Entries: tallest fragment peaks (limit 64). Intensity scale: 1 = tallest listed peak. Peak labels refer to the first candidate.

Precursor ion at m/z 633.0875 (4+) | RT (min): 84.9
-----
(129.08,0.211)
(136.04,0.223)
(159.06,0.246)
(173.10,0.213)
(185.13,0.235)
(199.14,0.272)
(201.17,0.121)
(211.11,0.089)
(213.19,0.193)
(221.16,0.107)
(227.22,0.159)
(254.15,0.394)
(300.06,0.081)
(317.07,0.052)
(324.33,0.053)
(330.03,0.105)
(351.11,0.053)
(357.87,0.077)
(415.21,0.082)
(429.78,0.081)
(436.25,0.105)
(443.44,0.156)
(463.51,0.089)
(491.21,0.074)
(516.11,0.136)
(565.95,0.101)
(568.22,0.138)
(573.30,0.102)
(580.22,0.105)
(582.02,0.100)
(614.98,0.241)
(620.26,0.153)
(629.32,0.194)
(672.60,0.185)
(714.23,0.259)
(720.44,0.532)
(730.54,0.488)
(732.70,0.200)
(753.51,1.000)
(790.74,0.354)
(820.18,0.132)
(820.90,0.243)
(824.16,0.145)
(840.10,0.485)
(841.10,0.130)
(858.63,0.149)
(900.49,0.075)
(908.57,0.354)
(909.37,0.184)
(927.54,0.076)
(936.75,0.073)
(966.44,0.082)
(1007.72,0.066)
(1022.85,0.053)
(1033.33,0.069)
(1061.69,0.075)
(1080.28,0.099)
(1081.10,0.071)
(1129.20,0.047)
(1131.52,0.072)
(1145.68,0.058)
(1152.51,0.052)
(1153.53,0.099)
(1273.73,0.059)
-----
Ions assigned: 516.11: y4, 629.32: y5 +L, 730.54: y6 +T, 858.63: y7 +K, 429.78: y7++, 614.98: y10++ +ELQ, 672.60: y11++ +D, 840.10: y14++ +STF, 908.57: y15++ +H, 1022.85: y17++ +DI, 1080.28: y18++ +D, 720.44: y18+++, 753.51: y19+++ +V, 820.18: y21+++ +SI, 159.06: b2 +AS, 714.23: b7, 357.87: b7++, 900.49: b16++, 1007.72: b18++ +TL, 129.08: y1-H2O, 254.15: b3-H2O, 573.30: a6
Best candidate: ASIVDDIHSTFDELQKTLNVRK (99%)
Modifications: none
Theoretical neutral mass: 2528.3235 Da
Precursor mass error: -1.0 ppm
Share of listed intensity explained: 52%
Cleavages seen: 13 of 21
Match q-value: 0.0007
Precursor neutral mass: 2528.321 Da

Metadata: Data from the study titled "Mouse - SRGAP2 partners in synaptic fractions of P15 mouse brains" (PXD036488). Species sampled: Mus musculus. The protease used was trypsin. How were the spectra acquired? On Orbitrap Fusion, using HCD. Expect fragment mass errors of up to 0.5 m/z.